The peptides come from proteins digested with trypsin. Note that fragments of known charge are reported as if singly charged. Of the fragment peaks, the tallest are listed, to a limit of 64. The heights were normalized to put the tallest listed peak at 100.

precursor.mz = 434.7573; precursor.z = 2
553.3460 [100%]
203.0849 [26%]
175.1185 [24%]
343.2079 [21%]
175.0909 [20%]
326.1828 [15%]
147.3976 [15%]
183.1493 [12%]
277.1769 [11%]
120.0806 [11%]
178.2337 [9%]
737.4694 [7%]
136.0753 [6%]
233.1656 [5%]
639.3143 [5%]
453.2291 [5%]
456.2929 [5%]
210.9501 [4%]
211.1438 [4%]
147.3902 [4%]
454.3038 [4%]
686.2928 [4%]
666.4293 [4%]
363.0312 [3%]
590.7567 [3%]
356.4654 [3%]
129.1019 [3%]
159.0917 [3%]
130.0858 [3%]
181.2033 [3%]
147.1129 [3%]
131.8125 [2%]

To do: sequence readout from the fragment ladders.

The precursor appears at m/z 434.7573 with charge 2+; its neutral mass is 867.500 Da.

Reading the y ions from the C-terminus, with water plus a proton (19.018) as the start:
y1 175.1185: +156.1007 = R
y3 343.2079: +168.0894 = maybe A + P; order not shown
y4 456.2929: +113.0850 = L/I
y5 553.3460: +97.0531 = P
y6 666.4293: +113.0833 = L/I
y7 737.4694: +71.0401 = A
Between the last y ion and the whole peptide (MH+): 131.04 = M

These singly charged ions give only part of the sequence: MALPL<168.0894>R. Each L may be isoleucine.

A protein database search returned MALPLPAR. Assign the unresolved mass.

PA weighs 168.090, for the gap of 168.0894.
The peptide's calculated mass is 867.500 Da.

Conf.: 99%
Fragment assignments:
553.3460	y5
203.0849	b2
175.1185	y1
343.2079	y3
175.0909	a2
326.1828	y3-NH3
183.1493	int. LP-CO
277.1769	y5^2+
737.4694	y7
456.2929	y4
211.1438	int. LP
666.4293	y6